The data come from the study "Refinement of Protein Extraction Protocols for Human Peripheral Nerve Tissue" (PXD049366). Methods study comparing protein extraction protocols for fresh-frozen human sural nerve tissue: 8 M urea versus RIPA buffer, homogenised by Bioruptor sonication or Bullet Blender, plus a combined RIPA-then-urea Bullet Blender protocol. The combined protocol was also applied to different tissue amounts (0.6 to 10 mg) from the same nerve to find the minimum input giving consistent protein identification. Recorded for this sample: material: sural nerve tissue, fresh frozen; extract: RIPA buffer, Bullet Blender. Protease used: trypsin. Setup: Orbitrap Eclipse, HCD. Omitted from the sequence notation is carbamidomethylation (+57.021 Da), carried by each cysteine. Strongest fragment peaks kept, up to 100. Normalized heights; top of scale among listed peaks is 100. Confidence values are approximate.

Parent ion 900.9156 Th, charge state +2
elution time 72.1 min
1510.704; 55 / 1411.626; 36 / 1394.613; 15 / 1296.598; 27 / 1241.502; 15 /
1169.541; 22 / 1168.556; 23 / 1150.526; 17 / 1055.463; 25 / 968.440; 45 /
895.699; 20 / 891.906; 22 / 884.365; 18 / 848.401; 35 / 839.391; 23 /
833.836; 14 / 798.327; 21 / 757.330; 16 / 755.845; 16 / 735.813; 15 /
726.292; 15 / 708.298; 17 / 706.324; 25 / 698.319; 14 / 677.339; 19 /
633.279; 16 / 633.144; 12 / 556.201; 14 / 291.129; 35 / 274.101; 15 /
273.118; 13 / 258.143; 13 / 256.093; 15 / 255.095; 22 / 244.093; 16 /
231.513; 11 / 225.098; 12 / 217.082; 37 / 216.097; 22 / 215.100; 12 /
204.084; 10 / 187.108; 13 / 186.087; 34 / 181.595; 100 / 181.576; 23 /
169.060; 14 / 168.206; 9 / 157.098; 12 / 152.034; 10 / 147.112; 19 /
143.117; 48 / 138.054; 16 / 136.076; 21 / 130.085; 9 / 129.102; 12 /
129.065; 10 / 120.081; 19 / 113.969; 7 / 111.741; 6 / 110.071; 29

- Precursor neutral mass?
  Taking the proton mass 1.00728 off the m/z and then multiplying by 2 gives 1799.817 Da.

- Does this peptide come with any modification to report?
  No modifications to list.

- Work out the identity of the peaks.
  y3 +GQS (291.13) | y6 +QDV (633.28) | b3 +GIS (258.14) | b7 (726.29) | b8 +L (839.39) | b9 +E (968.44) | b10 +S (1055.46) | b11 +L (1168.56) | b12 +Q (1296.60) | b13 +D (1411.63) | b13++ (706.32) | b14 +V (1510.70) | b14++ (755.85) | b16++ +GQ (848.40) | y2-H2O (216.10) | y2-NH3 (217.08) | y3-H2O (273.12) | y3-NH3 (274.10) | b7-H2O (708.30) | b11-H2O (1150.53) | b13-NH3 (1394.61) | a2 (143.12) | prec-H2O++ (891.91) | int VG-CO (129.10) | int VG (157.10) | int GQ (186.09) | int DV-CO (187.11) | int DV (215.10) | int SH (225.10) | int QD (244.09) | H immonium (110.07)

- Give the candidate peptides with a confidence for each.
  GISEDSHLESLQDVGQS (prob. 99%)

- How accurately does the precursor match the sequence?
  Calculated m/z: 900.9160; error: -0.4 ppm.

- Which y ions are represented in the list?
  y3 and y6.